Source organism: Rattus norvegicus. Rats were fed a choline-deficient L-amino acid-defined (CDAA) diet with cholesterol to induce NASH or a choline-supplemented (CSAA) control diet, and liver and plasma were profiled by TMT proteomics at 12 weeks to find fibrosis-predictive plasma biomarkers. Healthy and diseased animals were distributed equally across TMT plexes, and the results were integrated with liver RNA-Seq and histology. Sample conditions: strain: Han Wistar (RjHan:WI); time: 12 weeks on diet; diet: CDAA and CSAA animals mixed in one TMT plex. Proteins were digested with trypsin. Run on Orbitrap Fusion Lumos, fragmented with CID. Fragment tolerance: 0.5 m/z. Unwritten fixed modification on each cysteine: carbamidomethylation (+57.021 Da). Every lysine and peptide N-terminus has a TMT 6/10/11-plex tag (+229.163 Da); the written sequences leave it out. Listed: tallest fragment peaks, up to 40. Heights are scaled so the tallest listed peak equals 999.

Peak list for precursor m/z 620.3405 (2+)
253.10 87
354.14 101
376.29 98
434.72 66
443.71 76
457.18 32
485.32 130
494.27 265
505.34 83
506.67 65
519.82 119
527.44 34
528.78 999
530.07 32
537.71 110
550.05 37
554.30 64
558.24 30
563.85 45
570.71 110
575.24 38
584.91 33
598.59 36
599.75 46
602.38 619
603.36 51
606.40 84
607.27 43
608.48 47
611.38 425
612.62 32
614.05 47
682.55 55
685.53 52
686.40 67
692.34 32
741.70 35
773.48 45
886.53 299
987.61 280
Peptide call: NITQSLTSF
Reliability: 99%
Formula: C52[13C]4H91N12[15N]O18
Calculated mass: 1238.6710 Da
Precursor error: -3.6 ppm
Explained intensity: 29%
Bond coverage: 6 of 8
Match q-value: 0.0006
Neutral mass: 1238.666 Da
Residues the ladder does not order: N1-I2, S8-F9
Marked peaks:
253.10	y2
354.14	y3
457.18	b2
554.30	y5
558.24	b3
611.38	p-18^2
686.40	b4
773.48	b5
886.53	b6
987.61	b7